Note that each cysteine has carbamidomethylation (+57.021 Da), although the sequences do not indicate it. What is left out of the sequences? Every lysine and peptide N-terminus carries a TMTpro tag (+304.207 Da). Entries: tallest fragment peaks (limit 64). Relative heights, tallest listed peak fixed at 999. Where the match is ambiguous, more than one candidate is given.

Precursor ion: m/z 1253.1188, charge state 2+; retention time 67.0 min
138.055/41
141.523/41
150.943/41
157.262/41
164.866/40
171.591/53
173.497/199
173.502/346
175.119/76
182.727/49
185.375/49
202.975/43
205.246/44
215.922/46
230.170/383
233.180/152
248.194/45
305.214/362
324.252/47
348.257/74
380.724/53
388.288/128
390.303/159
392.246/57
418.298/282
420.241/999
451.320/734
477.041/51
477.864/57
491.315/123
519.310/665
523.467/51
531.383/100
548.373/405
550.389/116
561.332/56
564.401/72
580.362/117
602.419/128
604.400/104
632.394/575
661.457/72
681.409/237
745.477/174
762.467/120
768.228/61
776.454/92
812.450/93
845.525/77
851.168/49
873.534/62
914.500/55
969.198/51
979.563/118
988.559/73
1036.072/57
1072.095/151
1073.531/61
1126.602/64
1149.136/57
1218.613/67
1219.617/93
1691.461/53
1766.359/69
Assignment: DVILQDDDVDCTMTEK
Assignment confidence: almost certain
Matched intensity: 50%; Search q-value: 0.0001; Neutral mass: 2504.223 Da; Residues the ladder does not order: V9-D10, C11-T12
Peak assignments:
  451.320 y1
  580.362 y2
  681.409 y3
  812.450 y4
  1073.531 y6
  420.241 b1
  519.310 b2
  632.394 b3
  745.477 b4
  873.534 b5
  988.559 b6
  1218.613 b8
  392.246 a1
  491.315 a2
  604.400 a3
  305.214 tag ion
  1219.617 b8 isotope

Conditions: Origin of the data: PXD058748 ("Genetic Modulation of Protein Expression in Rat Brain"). The sample analysed here came from Rattus norvegicus. The sample: material: whole brain. Enzyme used for proteolysis: trypsin. The measurements used Orbitrap Fusion as the mass spectrometer and HCD for fragmentation.